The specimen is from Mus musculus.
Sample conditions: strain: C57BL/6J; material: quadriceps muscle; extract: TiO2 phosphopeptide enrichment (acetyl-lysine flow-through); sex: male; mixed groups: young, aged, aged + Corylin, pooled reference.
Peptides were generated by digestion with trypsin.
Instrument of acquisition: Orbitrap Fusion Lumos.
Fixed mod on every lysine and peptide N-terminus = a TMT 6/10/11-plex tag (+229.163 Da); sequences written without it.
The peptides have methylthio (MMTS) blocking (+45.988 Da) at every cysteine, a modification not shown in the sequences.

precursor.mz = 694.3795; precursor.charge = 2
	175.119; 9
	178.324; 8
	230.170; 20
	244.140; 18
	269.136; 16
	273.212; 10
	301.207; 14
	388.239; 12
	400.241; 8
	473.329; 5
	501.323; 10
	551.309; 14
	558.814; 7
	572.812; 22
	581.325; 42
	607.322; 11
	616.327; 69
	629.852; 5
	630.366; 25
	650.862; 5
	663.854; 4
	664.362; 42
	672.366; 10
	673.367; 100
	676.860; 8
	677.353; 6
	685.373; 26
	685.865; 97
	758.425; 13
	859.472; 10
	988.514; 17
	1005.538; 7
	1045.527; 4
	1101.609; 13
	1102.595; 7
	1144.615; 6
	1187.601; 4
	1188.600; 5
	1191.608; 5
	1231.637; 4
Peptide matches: {"ASLEQTERS(-18.01)R": 0.90}
Modified residues: dehydration on S9; Elemental formula: C54[13C]4H99N18[15N]O20; Monoisotopic mass: 1386.7418 Da; Bond coverage: 9 of 9; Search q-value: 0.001; Protein: Myosin-4 (Myh4, Q5SX39); Location: 1694-1703; Protein's organism: Mus musculus; Neutral mass: 1386.744 Da; Residues the ladder does not order: none
Peak labels:
m/z 175.119: y1
m/z 244.140: y2
m/z 400.241: y3
m/z 301.207: b1
m/z 388.239: b2
m/z 501.323: b3
m/z 630.366: b4
m/z 758.425: b5
m/z 859.472: b6
m/z 988.514: b7
m/z 1144.615: b8
m/z 572.812: b8^2
m/z 607.322: b9^2
m/z 273.212: a1
m/z 473.329: a3
m/z 685.373: parent-H2O^2
m/z 685.865: parent-NH3^2
m/z 230.170: tag ion